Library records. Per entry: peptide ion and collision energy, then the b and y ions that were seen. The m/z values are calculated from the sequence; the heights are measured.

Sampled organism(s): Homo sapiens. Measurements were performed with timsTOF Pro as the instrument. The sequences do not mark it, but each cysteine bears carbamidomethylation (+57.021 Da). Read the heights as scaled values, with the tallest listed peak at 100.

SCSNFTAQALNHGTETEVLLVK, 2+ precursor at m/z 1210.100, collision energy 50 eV
```
359.265(100) <y3>
449.145(52) <b4>
596.213(89) <b5>
768.298(20) <b7>
896.357(78) <b8>
1194.521(26) <b11>
1225.679(39) <y11>
1452.806(99) <y13>
1523.843(43) <y14>
```

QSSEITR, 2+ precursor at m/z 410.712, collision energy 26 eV
```
276.167(89) <y2>
389.251(76) <y3>
518.293(88) <y4>
605.325(55) <y5>
646.304(94) <b6>
692.357(100) <y6>
```

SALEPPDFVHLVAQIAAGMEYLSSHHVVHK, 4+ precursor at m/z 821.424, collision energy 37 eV
```
272.160(100) <b3>
383.240(65) <y3>
401.203(63) <b4>
482.309(36) <y4>
603.811(87) <b11++>
619.367(32) <y5>
668.344(77) <y11++>
733.864(28) <y12++>
752.893(65) <b14++>
762.375(50) <y13++>
797.893(61) <y14++>
809.435(21) <b15++>
833.412(34) <y15++>
843.458(50) <y7>
889.954(56) <y16++>
930.490(34) <y8>
953.983(38) <y17++>
989.502(34) <y18++>
1039.025(29) <b20++>
1039.036(23) <y19++>
1043.574(35) <y9>
1095.578(74) <y20++>
1213.642(38) <y22++>
1335.680(31) <y11>
```

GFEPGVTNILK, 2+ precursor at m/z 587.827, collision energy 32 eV
```
334.140(82) <b3>
588.372(92) <y5>
687.440(84) <y6>
744.461(81) <y7>
841.514(100) <y8>
```

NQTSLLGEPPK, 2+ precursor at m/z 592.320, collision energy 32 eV
```
244.166(32) <y2>
341.218(100) <y3>
344.156(6) <b3>
527.282(13) <y5>
544.273(11) <b5>
640.366(36) <y6>
714.378(7) <b7>
```

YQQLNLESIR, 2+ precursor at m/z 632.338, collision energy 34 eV
```
375.235(50) <y3>
420.188(94) <b3>
504.278(55) <y4>
617.362(31) <y5>
647.315(63) <b5>
731.405(100) <y6>
844.489(51) <y7>
972.547(75) <y8>
```

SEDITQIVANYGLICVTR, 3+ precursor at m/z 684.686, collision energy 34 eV
```
332.109(23) <b3>
375.235(38) <y3>
445.193(47) <b4>
491.263(69) <y8++>
535.266(100) <y4>
546.241(46) <b5>
648.350(40) <y5>
674.299(17) <b6>
761.434(23) <y6>
787.383(40) <b7>
818.455(23) <y7>
886.452(52) <b8>
957.489(36) <b9>
981.519(24) <y8>
1071.532(47) <b10>
1095.562(29) <y9>
1166.599(42) <y10>
```

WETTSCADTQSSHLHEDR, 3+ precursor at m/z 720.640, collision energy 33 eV
```
316.129(55) <b2>
417.177(46) <b3>
419.188(100) <y3>
556.247(36) <y4>
605.257(62) <b5>
669.331(66) <y5>
698.316(90) <y12++>
778.331(87) <y13++>
821.847(88) <y14++>
872.371(55) <y15++>
922.895(66) <y16++>
980.454(31) <y8>
993.400(71) <b17++>
1108.513(64) <y9>
```

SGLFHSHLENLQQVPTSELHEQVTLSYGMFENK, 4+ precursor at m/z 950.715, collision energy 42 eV
```
390.198(65) <y3>
488.216(40) <y8++>
537.267(37) <y4>
542.272(54) <b5>
561.770(90) <b10++>
595.282(40) <y10++>
618.312(73) <b11++>
629.304(28) <b6>
668.307(71) <y5>
682.341(89) <b12++>
725.329(40) <y6>
746.371(100) <b13++>
766.363(60) <b7>
795.905(50) <b14++>
888.392(91) <y7>
898.438(62) <y15++>
975.424(45) <y8>
1002.992(47) <b18++>
1006.475(67) <y17++>
1088.508(44) <y9>
1105.525(32) <y19++>
1122.533(40) <b10>
1155.060(42) <y20++>
1189.556(49) <y10>
1192.585(30) <b21++>
1235.617(73) <b11>
1283.118(36) <y22++>
1288.624(48) <y11>
1339.660(35) <y23++>
1363.675(40) <b12>
1416.683(38) <y12>
```

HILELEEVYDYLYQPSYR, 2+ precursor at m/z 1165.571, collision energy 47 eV
```
364.234(65) <b3>
522.267(100) <y4>
650.326(36) <y5>
813.389(19) <y6>
864.446(67) <b7>
926.473(45) <y7>
963.515(39) <b8>
1204.563(50) <y9>
1517.752(58) <b12>
```

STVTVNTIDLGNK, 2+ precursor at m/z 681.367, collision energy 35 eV
```
389.203(62) <b4>
431.261(88) <y4>
546.288(63) <y5>
602.314(93) <b6>
659.372(100) <y6>
703.362(62) <b7>
760.420(34) <y7>
874.463(75) <y8>
931.473(78) <b9>
973.531(48) <y9>
1074.579(81) <y10>
1173.647(57) <y11>
```

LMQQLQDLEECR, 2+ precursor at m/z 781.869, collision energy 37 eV
```
373.190(63) <b3>
501.249(77) <b4>
614.333(44) <b5>
706.319(74) <y5>
821.346(18) <y6>
949.404(50) <y7>
1062.488(100) <y8>
1099.545(43) <b9>
1190.547(54) <y9>
```